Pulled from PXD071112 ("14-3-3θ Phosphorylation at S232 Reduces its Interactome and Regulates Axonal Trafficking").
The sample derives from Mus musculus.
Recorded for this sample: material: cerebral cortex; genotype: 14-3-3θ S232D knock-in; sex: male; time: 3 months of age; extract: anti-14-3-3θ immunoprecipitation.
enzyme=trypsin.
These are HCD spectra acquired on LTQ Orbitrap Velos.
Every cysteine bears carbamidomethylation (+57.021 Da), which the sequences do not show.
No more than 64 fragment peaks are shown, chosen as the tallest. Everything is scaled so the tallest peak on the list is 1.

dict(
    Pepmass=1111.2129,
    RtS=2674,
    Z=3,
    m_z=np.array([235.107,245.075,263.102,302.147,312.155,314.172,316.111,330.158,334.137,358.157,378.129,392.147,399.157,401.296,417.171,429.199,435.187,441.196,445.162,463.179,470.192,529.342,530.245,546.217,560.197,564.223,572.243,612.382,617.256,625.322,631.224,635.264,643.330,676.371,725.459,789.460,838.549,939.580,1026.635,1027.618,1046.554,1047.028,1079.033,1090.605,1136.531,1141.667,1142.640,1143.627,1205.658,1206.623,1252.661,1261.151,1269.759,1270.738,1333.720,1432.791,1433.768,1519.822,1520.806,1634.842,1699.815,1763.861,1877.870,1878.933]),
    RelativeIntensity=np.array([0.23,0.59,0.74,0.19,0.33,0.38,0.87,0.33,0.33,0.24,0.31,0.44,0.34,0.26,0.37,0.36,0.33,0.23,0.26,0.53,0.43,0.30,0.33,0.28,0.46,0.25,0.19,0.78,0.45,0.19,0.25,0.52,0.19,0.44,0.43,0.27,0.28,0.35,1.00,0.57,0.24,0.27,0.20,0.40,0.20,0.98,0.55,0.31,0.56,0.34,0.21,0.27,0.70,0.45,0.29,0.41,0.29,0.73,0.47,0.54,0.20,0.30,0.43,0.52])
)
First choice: TAFDEAIAELDTLNEDSYKDSTLIM[Oxidation]QLLR, 90%
Monoisotopic mass: 3330.6177 Da; Error: -0.3 ppm; Bond coverage: 9 of 28; Precursor neutral mass: 3330.617 Da; Residues whose order the peaks leave open: T1-D4, I7-Y18, S21-L23, Q26-R29
Identified fragments:
mz,ion
302.147,b(3)-H2O
417.171,b(4)-H2O
435.187,b(4)
529.342,y(4)
546.217,b(5)-H2O
564.223,b(5)
612.382,y(5)-CH4SO
617.256,b(6)-H2O
635.264,b(6)
676.371,y(5)
725.459,y(6)-CH4SO
789.460,y(6)
838.549,y(7)-CH4SO
1090.605,y(9)
1205.658,y(10)
1333.720,y(11)